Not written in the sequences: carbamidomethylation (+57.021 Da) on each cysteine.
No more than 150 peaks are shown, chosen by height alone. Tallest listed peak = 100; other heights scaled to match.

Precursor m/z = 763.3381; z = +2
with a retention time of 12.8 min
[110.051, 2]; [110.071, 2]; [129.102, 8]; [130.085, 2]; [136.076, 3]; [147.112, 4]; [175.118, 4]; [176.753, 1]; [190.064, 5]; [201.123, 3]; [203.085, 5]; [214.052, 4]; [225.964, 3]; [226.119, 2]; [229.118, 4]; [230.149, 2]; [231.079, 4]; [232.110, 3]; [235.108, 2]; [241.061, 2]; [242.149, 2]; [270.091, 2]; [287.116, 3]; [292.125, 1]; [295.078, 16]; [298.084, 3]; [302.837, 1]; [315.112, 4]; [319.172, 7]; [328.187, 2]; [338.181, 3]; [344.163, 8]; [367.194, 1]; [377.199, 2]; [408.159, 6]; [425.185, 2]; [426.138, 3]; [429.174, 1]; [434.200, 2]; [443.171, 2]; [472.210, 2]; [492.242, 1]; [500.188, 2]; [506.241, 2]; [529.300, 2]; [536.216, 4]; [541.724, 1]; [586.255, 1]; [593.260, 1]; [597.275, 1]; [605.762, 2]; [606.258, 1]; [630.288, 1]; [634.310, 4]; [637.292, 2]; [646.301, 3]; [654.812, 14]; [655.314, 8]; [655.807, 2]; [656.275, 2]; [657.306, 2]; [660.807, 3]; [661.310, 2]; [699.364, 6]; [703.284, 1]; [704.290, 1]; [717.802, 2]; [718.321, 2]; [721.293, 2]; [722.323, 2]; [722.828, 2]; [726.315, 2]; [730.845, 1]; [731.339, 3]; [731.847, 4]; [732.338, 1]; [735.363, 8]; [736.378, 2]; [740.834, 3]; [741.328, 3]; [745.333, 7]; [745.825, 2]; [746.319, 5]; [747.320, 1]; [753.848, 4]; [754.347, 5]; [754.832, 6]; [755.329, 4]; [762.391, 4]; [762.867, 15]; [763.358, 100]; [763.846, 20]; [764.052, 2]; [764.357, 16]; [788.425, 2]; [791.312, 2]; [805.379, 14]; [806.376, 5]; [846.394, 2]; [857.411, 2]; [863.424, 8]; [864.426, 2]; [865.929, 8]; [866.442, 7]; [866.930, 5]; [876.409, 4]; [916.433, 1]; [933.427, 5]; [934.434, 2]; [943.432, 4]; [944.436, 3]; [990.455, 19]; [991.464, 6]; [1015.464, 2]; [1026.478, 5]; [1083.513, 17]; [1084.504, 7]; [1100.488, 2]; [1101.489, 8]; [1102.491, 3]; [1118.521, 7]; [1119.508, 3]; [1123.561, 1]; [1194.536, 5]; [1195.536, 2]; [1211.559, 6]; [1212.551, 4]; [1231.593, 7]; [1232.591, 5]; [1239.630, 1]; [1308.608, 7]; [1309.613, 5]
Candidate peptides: {"M(ox)M(ox)LQGGAPAMETEK": "99%"}
Modifications: oxidation on M1 and oxidation on M2
Error: -0.4 ppm
Backbone bonds with an ion: 10 of 13
Measured neutral mass: 1524.662 Da
Peak identities:
990.46 → y10+
295.08 → b2+
805.38 → y7+
1101.49 → y11-NH3+
129.10 → y1-H2O+
344.16 → b3-CH4SO+
1118.52 → y11+
1231.59 → y12+
991.46 → y10+ isotope
754.83 → precursor-NH3++
408.16 → b3+
754.35 → precursor-H2O++
933.43 → y9+
806.38 → y7+ isotope
1232.59 → y12+ isotope
147.11 → y1+
231.08 → b2-CH4SO+
876.41 → y8+
536.22 → b4+
731.85 → precursor-CH4SO++ isotope
755.33 → precursor-NH3++ isotope
1102.49 → y11-NH3+ isotope
731.34 → precursor-CH4SO++
506.24 → y4+
934.43 → y9+ isotope
637.29 → y5+
1100.49 → y11-H2O+
721.29 → b7+
130.09 → y1-NH3+
226.12 → internal GAP
377.20 → y3+
703.28 → b7-H2O+

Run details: Organism of origin: Scophthalmus maximus. Conditions of this sample: material: liver lipid droplets; time: 48 hours post-injection; treatment: PBS injection (control). Protease for the digest: trypsin. The measurements used Q Exactive HF as the mass spectrometer and HCD for fragmentation.